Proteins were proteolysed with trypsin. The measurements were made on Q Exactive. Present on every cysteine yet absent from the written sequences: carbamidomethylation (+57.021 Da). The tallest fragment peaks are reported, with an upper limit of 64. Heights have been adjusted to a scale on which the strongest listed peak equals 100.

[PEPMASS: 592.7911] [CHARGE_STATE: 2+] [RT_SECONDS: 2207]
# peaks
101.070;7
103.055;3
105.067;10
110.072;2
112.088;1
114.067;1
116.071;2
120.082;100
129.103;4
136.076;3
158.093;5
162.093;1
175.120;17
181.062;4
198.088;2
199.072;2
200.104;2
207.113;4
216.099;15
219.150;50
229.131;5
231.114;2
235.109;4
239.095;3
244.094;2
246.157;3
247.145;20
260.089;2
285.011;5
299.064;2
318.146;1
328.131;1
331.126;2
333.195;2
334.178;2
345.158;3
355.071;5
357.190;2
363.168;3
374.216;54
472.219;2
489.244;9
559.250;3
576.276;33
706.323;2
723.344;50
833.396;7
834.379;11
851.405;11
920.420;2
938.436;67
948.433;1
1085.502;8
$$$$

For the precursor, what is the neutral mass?
Result 1183.568 Da; calc: (m/z − 1.00728) × 2.

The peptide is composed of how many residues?
Residues: 11.

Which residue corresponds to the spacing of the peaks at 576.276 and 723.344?
The separation is 147.068, consistent with phenylalanine (F) at residue mass 147.068.

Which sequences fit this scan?
VFSQFSDGAAR
Certainty: 99%

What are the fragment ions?
120.082	imm(F)
938.436	y(9)
374.216	y(4)
219.150	a(2)
723.344	y(7)
576.276	y(6)
247.145	b(2)
175.120	y(1)
216.099	internal SQ
851.405	y(8)
834.379	y(8)-17
489.244	y(5)
1085.502	y(10)
101.070	imm(Q)
833.396	y(8)-18
229.131	b(2)-18
158.093	y(1)-17
235.109	internal FS
207.113	internal FS-28
345.158	internal FSQ-18
559.250	y(6)-17
363.168	internal FSQ
246.157	y(2)
334.178	b(3)
920.420	y(9)-18
706.323	y(7)-17
357.190	y(4)-17
244.094	internal DGA
472.219	y(5)-17
260.089	internal SDG
331.126	internal SDGA
198.088	internal SQ-18
200.104	internal GAA
112.088	imm(R-17)